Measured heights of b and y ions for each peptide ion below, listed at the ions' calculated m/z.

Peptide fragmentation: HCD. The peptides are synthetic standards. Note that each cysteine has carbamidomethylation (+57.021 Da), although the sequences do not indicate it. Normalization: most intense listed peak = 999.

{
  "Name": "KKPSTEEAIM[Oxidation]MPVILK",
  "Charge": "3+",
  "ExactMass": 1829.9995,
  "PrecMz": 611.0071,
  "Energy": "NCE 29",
  "data": {"129.102": [999, "b2++"],"147.113": [578, "y1"],"187.144": [73, "y3++"],"257.197": [130, "b2"],"260.197": [248, "y2"],"336.190": [50, "b6++"],"373.281": [139, "y3"],"400.711": [97, "b7++"],"424.243": [113, "y7++"],"436.230": [366, "b8++"],"480.785": [183, "y8++"],"492.772": [246, "b9++"],"566.289": [391, "b10++"],"569.402": [773, "y5"],"631.810": [110, "b11++"],"671.372": [152, "b6"],"700.443": [524, "y6"],"786.412": [364, "b14++"],"787.912": [125, "y14++"],"800.415": [204, "b7"],"842.954": [100, "b15++"],"847.478": [972, "y7"],"871.452": [652, "b8"],"960.562": [230, "y8"],"984.536": [153, "b9"],"1031.599": [81, "y9"]}
}

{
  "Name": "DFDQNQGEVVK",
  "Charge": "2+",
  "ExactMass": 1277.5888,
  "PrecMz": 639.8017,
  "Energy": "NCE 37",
  "data": {"147.113": [999, "y1"],"246.181": [771, "y2"],"263.103": [949, "b2"],"345.250": [528, "y3"],"378.130": [309, "b3"],"474.292": [160, "y4"],"531.314": [800, "y5"],"582.288": [27, "y10++"],"659.372": [315, "y6"],"748.290": [27, "b6"],"773.415": [642, "y7"],"901.474": [173, "y8"],"1016.501": [430, "y9"]}
}

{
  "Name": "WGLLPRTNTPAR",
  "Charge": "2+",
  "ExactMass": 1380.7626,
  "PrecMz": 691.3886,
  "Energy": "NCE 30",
  "data": {"175.119": [999, "y1"],"244.108": [483, "b2"],"343.209": [163, "y3"],"357.192": [939, "b3"],"456.754": [102, "y8++"],"470.276": [75, "b4"],"513.296": [158, "y9++"],"558.299": [61, "y5"],"598.349": [77, "y11++"],"659.347": [234, "y6"],"938.521": [65, "b8"],"1039.568": [270, "b9"],"1207.658": [511, "b11"]}
}

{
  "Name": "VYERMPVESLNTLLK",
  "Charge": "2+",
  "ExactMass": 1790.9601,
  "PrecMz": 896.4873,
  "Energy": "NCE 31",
  "data": {"147.113": [663, "y1"],"260.197": [907, "y2"],"263.139": [128, "b2"],"373.281": [276, "y3"],"392.182": [50, "b3"],"474.329": [213, "y4"],"502.747": [62, "b8++"],"546.263": [225, "b9++"],"548.283": [283, "b4"],"588.372": [138, "y5"],"659.827": [334, "b11++"],"679.323": [250, "b5"],"700.900": [125, "y12++"],"710.350": [999, "b12++"],"765.421": [53, "y13++"],"766.893": [84, "b13++"],"788.488": [125, "y7"],"823.435": [46, "b14++"],"846.953": [59, "y14++"],"875.444": [416, "b7"],"917.530": [67, "y8"],"1004.487": [562, "b8"],"1091.519": [421, "b9"],"1113.651": [285, "y10"],"1204.603": [426, "b10"],"1244.692": [72, "y11"],"1318.646": [275, "b11"],"1419.694": [380, "b12"],"1532.778": [536, "b13"],"1645.862": [332, "b14"]}
}

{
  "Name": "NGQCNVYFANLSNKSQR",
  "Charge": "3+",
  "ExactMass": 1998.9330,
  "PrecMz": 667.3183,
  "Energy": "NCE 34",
  "data": {"172.072": [247, "b2"],"175.119": [910, "y1"],"300.130": [196, "b3"],"390.210": [215, "y3"],"509.275": [300, "y9++"],"582.810": [436, "y10++"],"632.347": [302, "y5"],"664.341": [999, "y11++"],"713.875": [297, "y12++"],"719.379": [763, "y6"],"770.897": [235, "y13++"],"832.464": [510, "y7"],"850.912": [353, "y14++"],"946.506": [562, "y8"],"1017.544": [670, "y9"],"1164.612": [503, "y10"],"1327.675": [424, "y11"]}
}

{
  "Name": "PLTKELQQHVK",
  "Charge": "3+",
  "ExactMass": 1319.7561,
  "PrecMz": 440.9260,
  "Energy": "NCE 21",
  "data": {"147.113": [135, "y1"],"211.144": [206, "b2"],"246.181": [81, "y2"],"320.182": [46, "y5++"],"376.724": [63, "y6++"],"383.240": [38, "y3"],"505.293": [38, "y8++"],"511.299": [49, "y4"],"538.298": [226, "b9++"],"555.817": [999, "y9++"],"587.833": [189, "b10++"],"612.359": [748, "y10++"],"639.357": [82, "y5"]}
}